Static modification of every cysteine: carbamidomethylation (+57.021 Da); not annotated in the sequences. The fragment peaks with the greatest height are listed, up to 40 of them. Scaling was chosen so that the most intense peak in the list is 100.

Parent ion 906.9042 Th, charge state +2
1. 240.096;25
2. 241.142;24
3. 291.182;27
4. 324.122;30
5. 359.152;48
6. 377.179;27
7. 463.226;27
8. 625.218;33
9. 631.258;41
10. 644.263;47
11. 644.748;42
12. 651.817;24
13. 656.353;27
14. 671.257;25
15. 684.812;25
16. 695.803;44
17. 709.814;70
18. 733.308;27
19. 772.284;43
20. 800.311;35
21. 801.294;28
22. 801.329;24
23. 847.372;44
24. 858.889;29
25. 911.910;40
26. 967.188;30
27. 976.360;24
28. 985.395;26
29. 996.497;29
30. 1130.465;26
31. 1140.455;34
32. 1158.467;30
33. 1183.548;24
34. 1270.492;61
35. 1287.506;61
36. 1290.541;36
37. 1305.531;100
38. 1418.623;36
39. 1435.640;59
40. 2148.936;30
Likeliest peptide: EQTSGCHPNFFLQFT (strong, 90%)
Molecular formula: C81H113N21O25S
Monoisotopic mass: 1811.7937 Da
Intensity explained: 45%
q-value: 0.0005
Protein: Probable isocitrate dehydrogenase [NAD] gamma 2, mitochondrial (Q8BPC6)
Position in protein: 382-396
Residues whose order the peaks leave open: E1-T3, S4-H7, P8-F10, Q13-F14
Peak identities:
- 1305.53: b11
- 709.81: b12++
- 1287.51: b11-H2O
- 359.15: b3
- 644.26: b11-H2O++
- 847.37: b14++
- 644.75: b11-NH3++
- 1418.62: b12
- 800.31: b7
- 1140.46: b10-H2O
- 1158.47: b10
- 996.50: y8-NH3
- 377.18: y3-H2O
- 1130.47: a10
- 240.10: b2-H2O

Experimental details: Organism: Mus musculus. The sample: material: sperm from caudal epididymis; time: 8 weeks old; multiplexed genotypes: Tmem232 knockout and wild type. Digestion protease: trypsin. MS/MS acquired on timsTOF Pro. Fragment peaks have been charge-reduced to 1+ wherever their charge could be determined.